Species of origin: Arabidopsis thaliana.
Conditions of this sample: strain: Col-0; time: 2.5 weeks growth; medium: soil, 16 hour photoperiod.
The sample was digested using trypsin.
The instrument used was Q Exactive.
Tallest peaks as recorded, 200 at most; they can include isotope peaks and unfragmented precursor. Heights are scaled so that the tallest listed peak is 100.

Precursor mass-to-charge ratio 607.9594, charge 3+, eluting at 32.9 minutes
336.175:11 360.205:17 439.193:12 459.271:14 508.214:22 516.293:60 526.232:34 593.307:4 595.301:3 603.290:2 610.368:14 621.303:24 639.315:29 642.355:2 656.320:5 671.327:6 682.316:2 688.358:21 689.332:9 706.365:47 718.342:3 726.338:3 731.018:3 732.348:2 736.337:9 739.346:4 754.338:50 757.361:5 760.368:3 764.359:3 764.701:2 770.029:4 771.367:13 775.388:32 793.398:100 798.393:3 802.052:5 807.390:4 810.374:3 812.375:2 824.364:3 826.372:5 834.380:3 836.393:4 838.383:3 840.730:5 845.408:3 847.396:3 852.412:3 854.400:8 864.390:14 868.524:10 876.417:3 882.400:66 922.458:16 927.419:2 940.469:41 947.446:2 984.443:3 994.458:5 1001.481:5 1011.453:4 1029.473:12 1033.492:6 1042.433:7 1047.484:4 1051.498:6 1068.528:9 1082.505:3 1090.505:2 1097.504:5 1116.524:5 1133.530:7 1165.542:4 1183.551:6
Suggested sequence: HETASIDQFSW[Trp->Kynurenin]GVANR
Confidence: 0.90
Other possibilities: none in contention
Elemental formula: C78H116N24O27 | Calculated monoisotopic mass: 1820.8442 Da | Precursor error: +6.7 ppm | Neutral mass: 1820.856 Da | Residues the ladder does not order: H1-A4, A14-N15
What each peak is:
y3	360.205
b4	439.193
y4	459.271
b5-H2O	508.214
y5	516.293
b5	526.232
b6-H2O	621.303
b6	639.315
b12^2	682.316
y6-NH3	689.332
y6	706.365
b7-H2O	736.337
b7	754.338
y7-H2O	775.388
y7	793.398
b15^2	824.364
y15-NH3^2	834.380
a8	854.400
b8-H2O	864.390
b8	882.400
y8-H2O	922.458
y8	940.469
a9	1001.481
b9-H2O	1011.453
b9	1029.473
y9-NH3	1051.498
y9	1068.528
b10	1116.524
y10-H2O	1165.542
y10	1183.551